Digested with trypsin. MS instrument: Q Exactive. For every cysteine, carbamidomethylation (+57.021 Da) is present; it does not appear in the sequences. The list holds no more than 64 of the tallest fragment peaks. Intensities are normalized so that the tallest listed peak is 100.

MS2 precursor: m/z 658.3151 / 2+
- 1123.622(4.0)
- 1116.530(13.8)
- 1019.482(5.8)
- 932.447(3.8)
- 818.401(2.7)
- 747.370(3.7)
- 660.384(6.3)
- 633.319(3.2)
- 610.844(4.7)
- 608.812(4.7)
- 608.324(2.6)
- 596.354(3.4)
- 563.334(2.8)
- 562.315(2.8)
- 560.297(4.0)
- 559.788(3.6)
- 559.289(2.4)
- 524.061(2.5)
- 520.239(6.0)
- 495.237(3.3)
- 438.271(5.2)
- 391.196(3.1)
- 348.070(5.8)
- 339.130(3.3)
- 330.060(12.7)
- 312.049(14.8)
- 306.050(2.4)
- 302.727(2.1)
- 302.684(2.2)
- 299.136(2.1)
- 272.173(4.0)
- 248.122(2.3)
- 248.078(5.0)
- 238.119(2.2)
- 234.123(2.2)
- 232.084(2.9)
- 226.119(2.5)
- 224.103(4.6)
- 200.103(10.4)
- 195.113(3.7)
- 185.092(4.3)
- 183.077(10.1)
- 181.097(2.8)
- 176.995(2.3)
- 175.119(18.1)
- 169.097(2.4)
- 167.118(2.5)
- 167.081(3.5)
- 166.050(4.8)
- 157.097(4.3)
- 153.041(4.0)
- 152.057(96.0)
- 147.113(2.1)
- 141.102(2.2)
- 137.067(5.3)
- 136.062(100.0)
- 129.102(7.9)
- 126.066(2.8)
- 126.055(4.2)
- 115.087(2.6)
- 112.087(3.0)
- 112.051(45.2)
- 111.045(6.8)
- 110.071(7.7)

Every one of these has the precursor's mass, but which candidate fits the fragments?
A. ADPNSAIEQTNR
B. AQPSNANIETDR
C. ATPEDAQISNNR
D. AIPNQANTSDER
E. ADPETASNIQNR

B; AQPSNANIETDR. Series b and y, matched ions: 1 for A, 10 for B, 1 for C, 1 for D and 1 for E.

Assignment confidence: very strong
Ions assigned:
* 175.119 = y1
* 1116.530 = y10
* 200.103 = b2
* 183.077 = b2-NH3
* 520.239 = y4
* 1019.482 = y9
* 932.447 = y8
* 747.370 = y6
* 633.319 = y5
* 391.196 = y3
* 112.087 = Imm-R-NH3
* 818.401 = y7